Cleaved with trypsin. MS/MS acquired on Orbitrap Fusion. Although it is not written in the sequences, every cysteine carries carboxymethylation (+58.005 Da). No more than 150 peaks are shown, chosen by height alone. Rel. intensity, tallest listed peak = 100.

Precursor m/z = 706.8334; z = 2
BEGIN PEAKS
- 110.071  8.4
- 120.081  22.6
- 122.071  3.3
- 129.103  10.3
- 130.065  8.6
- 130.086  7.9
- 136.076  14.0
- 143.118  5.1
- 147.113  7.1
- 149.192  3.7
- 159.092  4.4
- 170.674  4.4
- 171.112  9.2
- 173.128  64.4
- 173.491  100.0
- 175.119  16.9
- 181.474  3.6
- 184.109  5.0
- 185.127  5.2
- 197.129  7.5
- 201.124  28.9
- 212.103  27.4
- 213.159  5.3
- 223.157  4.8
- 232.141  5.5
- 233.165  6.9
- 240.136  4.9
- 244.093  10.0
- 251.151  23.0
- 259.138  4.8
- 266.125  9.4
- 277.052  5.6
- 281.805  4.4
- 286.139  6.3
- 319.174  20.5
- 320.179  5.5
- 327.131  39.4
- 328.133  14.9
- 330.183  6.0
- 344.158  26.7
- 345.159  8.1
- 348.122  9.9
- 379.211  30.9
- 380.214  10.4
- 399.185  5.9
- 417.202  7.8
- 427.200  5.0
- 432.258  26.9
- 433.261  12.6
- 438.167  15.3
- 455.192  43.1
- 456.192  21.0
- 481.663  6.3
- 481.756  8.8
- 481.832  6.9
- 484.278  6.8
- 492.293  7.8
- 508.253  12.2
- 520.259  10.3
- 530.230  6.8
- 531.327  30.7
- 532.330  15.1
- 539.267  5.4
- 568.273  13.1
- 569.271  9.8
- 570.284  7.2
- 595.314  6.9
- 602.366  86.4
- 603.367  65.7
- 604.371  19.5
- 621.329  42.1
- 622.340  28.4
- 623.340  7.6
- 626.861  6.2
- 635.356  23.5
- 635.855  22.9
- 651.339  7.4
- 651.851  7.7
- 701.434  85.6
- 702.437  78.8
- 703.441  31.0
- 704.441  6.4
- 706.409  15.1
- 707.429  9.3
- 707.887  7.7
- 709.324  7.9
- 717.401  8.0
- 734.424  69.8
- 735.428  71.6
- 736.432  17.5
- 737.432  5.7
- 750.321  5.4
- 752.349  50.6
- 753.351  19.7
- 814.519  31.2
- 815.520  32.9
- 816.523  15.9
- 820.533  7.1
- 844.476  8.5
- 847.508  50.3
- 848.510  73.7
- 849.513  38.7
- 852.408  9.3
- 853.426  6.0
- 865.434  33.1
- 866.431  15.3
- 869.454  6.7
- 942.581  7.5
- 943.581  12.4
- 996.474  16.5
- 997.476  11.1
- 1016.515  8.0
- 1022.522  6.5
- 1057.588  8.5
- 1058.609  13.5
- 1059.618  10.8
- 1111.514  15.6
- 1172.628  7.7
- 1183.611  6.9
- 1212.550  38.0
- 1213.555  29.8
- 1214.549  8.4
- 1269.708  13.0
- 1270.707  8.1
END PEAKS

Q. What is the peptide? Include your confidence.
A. TVTDMLMTICAR
How sure: very high

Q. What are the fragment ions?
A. 173.128 is a2, 752.349 is y6, 1212.550 is y10, 865.434 is y7, 1213.555 is y10 M+1, 201.124 is b2, 753.351 is y6 M+1, 175.119 is y1, 996.474 is y8, 1111.514 is y9, 866.431 is y7 M+1, 997.476 is y8 M+1, 520.259 is y4, 1214.549 is y10 M+2, 417.202 is b4, 530.230 is b5-H2O
Apparently also in the isolation window: IHQIELIPNDQLVAVISGR, 3+, precursor 705.74. Ions: 232.141 is y2, 251.151 is b2, 319.174 is y3, 379.211 is b3, 432.258 is y4, 492.293 is b4, 531.327 is y5, 602.366 is y6, 701.434 is y7, 734.424 is b6, 814.519 is y8, 847.508 is b7, 942.581 is y9, 1058.609 is b9